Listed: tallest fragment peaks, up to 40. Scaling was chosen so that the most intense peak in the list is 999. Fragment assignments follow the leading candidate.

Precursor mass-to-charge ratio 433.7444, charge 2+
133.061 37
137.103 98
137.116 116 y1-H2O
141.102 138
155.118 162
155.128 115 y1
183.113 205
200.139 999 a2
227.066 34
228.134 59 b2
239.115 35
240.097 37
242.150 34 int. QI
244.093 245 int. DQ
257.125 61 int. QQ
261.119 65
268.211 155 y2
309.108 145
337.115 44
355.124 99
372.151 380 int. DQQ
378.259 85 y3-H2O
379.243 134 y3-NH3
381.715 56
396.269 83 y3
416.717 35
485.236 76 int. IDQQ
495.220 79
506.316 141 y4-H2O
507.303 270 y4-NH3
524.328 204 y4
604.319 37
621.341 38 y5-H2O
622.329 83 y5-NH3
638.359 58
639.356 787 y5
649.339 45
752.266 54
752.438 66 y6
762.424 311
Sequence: NIDQQIK(+8)
Probability: 0.99
Chemical formula: C30[13C]6H63N9[15N]2O13
Precursor error: -0.7 ppm
Matched intensity: 70%
Bonds covered: 6 of 6
Precursor neutral mass: 865.474 Da

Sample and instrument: Organism: Homo sapiens. The study captures proteins bound to CGG repeat RNA inside cells to find regulators of repeat-associated non-AUG (RAN) translation in FXTAS. HEK293T cells were SILAC-labelled, with light cells expressing a PP7-tagged AUG-nLuc control RNA, medium cells a CGG100 repeat RNA and heavy cells a GGGGCC70 repeat RNA. Tagged RNAs were pulled down via FLAG-tagged PP7 coat protein under basal conditions or after thapsigargin-induced stress, in two independent experiments. Conditions of this sample: strain: HEK293T; material: cells; extract: FLAG pull-down of PP7-tagged RNA. Protein cleavage by trypsin. The instrument was Orbitrap Fusion, and the fragmentation method was HCD.